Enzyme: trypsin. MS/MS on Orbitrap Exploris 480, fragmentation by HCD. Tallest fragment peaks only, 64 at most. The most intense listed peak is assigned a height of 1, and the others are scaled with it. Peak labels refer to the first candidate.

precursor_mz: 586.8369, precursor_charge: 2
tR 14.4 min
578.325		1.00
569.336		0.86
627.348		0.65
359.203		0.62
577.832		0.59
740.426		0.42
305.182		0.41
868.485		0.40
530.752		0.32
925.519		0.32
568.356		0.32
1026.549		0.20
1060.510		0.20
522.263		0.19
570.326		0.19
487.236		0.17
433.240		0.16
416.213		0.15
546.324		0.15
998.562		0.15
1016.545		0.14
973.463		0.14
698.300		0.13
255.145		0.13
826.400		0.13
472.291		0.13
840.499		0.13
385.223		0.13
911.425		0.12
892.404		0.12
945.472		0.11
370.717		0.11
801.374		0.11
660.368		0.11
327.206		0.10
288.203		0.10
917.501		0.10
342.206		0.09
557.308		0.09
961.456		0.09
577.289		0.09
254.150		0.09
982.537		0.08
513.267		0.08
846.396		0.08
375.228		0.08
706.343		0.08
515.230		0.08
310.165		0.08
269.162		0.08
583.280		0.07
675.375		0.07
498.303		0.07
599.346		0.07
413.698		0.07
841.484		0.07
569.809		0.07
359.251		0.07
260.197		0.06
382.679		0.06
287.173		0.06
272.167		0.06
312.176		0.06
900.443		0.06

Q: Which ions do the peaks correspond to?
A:
  305.182 y3 +GTK
  433.240 y4 +Q
  546.324 y5 +I
  675.375 y6 +E
  917.501 y8 +EI
  1016.545 y9 +V
  385.223 b3 +RVE
  498.303 b4 +I
  627.348 b5 +E
  740.426 b6 +I
  370.717 b6^2
  868.485 b7 +Q
  925.519 b8 +G
  1026.549 b9 +T
  287.173 y3-H2O
  416.213 y4-NH3
  998.562 y9-H2O
  840.499 a7
  577.832 p-H2O^2
  578.325 p-NH3^2

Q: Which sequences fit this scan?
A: RVEIEIQGTK (near certain)

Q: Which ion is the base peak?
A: Ion: p-NH3^2. m/z: 578.325. Corresponds to the whole peptide after loss of ammonia.

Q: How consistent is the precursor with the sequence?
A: The calculated m/z comes out at 586.8353, for an error of +2.7 ppm.